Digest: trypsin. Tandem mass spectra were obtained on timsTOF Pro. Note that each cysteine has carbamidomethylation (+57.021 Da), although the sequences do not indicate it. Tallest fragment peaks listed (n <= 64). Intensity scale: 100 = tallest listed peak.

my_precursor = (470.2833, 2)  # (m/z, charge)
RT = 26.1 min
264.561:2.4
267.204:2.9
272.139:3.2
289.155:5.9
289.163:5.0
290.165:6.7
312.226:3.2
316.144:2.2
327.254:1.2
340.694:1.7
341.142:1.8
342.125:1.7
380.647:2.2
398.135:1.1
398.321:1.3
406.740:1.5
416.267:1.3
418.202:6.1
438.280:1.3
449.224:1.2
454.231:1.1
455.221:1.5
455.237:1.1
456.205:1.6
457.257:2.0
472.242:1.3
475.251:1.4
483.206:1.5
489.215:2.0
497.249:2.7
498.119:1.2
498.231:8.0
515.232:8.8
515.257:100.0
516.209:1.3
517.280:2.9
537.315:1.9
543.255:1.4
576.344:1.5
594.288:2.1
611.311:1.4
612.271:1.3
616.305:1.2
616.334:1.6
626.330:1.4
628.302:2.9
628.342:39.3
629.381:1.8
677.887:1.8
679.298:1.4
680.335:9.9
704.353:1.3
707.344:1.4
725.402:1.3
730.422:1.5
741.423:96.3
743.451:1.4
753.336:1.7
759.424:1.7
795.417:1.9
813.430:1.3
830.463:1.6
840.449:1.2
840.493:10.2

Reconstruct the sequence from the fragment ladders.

The precursor's neutral mass is 938.552 Da, given m/z 470.2833 and charge 2+.

The y series goes from the C-terminus, and its starting value is water plus a proton (19.018):
y2 289.163: +270.145 = a gap consistent with N + R
y3 418.202: +129.039 = E
y4 515.257: +97.055 = P
y5 628.342: +113.085 = L/I
y6 741.423: +113.081 = L/I
y7 840.493: +99.070 = V
End of the y ladder to MH+: 99.07 = V

Result: VVLLPE[gap 270.145], incomplete where a mass is shown. L is written for L/I.

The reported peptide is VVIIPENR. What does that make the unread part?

- NR: calculated 270.144, observed 270.145
Calculated mass 938.555 Da; observed 938.552 Da.

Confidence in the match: firm
Ions assigned: y2-NH3 272.139; y2 289.163; b3 312.226; y3 418.202; internal IPEN 454.231; y4-H2O 497.249; y4-NH3 498.231; y4 515.257; y5-NH3 611.311; y5 628.342; y6 741.423; y7 840.493